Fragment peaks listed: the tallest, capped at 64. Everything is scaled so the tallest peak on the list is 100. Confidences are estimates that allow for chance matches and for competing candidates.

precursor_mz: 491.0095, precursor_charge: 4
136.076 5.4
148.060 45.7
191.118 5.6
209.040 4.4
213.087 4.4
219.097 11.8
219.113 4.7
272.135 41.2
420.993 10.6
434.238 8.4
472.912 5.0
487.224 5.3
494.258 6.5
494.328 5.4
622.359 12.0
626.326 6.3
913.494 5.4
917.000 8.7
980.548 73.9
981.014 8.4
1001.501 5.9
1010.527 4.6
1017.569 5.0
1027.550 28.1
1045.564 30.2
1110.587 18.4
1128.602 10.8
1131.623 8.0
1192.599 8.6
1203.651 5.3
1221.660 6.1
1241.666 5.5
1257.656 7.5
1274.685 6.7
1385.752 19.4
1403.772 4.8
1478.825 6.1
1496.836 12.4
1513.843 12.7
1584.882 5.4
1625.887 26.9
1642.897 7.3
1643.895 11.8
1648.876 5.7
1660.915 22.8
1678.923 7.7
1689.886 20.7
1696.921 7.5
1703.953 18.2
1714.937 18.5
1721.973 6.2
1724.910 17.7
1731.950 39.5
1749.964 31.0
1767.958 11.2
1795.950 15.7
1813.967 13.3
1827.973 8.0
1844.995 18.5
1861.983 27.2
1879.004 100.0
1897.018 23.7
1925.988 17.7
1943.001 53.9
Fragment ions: 148.06 -> y1 +E, 219.10 -> y2 +A, 494.26 -> y4 +KF, 622.36 -> y5 +K, 1689.89 -> y13, 272.14 -> b2 +RD, 1045.56 -> b8, 1192.60 -> b9 +M(+15.99), 1813.97 -> b14, 1625.89 -> y13-CH4SO, 1027.55 -> b8-H2O, 1128.60 -> b9-CH4SO, 1403.77 -> b11-CH4SO, 1678.92 -> b13-CH4SO, 1724.91 -> b13-H2O, 1749.96 -> b14-CH4SO, 1795.95 -> b14-H2O, 1017.57 -> a8, 981.01 -> precursor++, 136.08 -> Y immonium
Assignment: RDRRIYANM(+15.99)FKKFAE, 0.99
Modified residues: oxidation on M9
Theoretical neutral mass: 1960.0101 Da
Error: -0.6 ppm
Explained intensity: 34%
Bonds covered: 7 of 14
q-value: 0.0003
Protein match: Peptidyl-prolyl cis-trans isomerase FKBP5 (FKBP5, Q13451)
Protein's organism: Homo sapiens
Observed mass: 1960.009 Da
Residues whose order the peaks leave open: R1-D2, R3-N8, K12-F13

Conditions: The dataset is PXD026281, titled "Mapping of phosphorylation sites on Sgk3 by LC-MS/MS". The origin of the sample is Homo sapiens. Conditions of this sample: strain: HEK 293T cells (expression host); material: purified recombinant Sgk3 protein; extract: GluC digest. The digestion used Glu-C. The mass spectrometer was Q Exactive. Processing: isotope clusters collapsed and converted to charge 1; other peaks left as measured.